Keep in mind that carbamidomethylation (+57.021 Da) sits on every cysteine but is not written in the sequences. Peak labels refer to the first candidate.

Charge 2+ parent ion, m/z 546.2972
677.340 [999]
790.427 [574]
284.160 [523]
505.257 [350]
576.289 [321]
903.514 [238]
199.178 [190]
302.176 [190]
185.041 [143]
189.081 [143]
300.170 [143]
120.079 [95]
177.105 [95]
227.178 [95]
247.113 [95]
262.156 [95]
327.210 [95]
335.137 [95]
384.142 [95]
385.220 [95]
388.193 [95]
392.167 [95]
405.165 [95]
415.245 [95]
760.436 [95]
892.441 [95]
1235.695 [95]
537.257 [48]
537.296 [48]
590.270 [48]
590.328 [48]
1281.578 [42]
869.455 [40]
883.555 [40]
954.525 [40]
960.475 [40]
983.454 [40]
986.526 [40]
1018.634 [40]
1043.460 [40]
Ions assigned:
| m/z | ion |
|---|---|
| 227.178 | int. LL |
| 284.160 | b3-H2O |
| 302.176 | b3 |
| 392.167 | y3 |
| 505.257 | y4 |
| 537.296 | p-H2O²⁺ |
| 576.289 | y5 |
| 677.340 | y6 |
| 790.427 | y7 |
| 903.514 | y8 |
| 986.526 | y9-H2O |
Proposed sequence: STLLTAIGCR, probability 0.99
PTMs: only the fixed ones
Formula: C45H82N14O15S
Monoisotopic mass: 1090.5805 Da
Precursor mass error: -0.6 ppm
Explained intensity: 59%
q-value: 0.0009
Order not shown by the fragments: S1-T2, G8-R10

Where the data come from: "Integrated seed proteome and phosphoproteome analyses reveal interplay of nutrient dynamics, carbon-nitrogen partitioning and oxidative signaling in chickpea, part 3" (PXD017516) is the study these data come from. Derived from Cicer arietinum. Protease used: trypsin. Which instrument? TripleTOF 6600.